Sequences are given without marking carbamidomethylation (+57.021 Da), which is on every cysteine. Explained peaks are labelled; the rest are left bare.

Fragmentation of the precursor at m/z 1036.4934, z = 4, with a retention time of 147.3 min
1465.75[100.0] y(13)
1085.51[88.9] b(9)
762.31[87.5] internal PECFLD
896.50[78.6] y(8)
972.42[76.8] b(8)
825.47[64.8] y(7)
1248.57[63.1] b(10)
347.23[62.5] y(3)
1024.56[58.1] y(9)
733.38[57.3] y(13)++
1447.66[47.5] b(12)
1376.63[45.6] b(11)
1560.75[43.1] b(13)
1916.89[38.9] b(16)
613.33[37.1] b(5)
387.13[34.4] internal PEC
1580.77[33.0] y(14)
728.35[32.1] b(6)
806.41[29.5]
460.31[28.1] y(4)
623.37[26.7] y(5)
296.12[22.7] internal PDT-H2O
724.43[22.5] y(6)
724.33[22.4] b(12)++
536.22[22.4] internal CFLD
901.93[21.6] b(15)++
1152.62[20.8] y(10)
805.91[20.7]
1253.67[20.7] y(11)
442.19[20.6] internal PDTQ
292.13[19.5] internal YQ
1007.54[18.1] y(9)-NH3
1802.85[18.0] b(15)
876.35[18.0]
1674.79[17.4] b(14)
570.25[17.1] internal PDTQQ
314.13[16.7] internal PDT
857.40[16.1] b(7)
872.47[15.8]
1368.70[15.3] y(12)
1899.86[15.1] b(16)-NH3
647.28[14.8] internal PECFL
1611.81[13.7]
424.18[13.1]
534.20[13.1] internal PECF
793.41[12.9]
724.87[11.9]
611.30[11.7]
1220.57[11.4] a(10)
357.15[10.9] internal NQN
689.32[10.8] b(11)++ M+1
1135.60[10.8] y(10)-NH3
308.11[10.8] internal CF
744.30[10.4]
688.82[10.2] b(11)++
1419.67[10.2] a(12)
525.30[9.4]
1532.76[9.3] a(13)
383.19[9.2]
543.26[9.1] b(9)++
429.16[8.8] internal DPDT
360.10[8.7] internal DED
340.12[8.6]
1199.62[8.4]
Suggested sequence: DRDLIDEDLYQALNQNPECFLDPDTQQATTYISLK
Certainty: 0.99
PTMs: only the fixed ones | Chemical formula: C179H276N46O65S | Backbone bonds with an ion: 24 of 34 | Stretches of unproven order: D1-I5, P17-L21, S33-K35

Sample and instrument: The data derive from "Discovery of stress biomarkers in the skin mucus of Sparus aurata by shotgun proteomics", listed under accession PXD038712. Derived from Sparus aurata. The sample: material: skin mucus; treatment: hypoxia. The protein sample was treated with trypsin for digestion. The experiment used Q Exactive as its mass spectrometer.